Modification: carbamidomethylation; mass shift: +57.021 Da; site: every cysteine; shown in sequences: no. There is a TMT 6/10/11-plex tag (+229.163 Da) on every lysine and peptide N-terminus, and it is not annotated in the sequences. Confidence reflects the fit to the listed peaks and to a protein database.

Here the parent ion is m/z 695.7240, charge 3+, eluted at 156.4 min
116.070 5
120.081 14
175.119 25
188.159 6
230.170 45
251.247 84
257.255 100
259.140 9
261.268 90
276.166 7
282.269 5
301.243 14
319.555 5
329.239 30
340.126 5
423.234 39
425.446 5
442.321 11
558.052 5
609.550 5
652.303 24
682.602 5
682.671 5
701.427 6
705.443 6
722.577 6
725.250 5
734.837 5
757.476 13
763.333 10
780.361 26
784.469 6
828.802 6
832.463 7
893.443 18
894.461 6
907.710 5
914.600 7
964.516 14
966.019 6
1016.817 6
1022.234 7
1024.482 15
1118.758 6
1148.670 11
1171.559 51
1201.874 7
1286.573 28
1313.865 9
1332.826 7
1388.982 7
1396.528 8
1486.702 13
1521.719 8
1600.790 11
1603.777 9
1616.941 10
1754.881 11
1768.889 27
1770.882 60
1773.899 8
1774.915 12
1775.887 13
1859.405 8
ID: VIKDFMIQGGDFTR
Estimated confidence: 0.99
Monoisotopic mass: 2084.1494 Da
Species: Mytilus galloprovincialis
Interpreted peaks:
  120.081 immonium F
  175.119 y1
  230.170 whole tag
  259.140 y2-NH3
  276.166 y2
  301.243 a1
  329.239 b1
  423.234 y3
  442.321 b2
  652.303 y6
  763.333 y7-NH3
  780.361 y7
  893.443 y8
  914.600 b4
  1024.482 y9
  1171.559 y10
  1286.573 y11

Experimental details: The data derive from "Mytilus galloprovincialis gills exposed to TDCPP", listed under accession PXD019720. Origin (species): Mytilus galloprovincialis. Sample details: run type: fraction series; material: gills; mixed conditions: control, solvent control (acetone) and TDCPP 10 µg/L at 7 and 28 days; extract: high pH reversed-phase peptide fraction; fraction: fraction 7. Digestion enzyme: trypsin. Instrument of acquisition: LTQ Orbitrap Elite.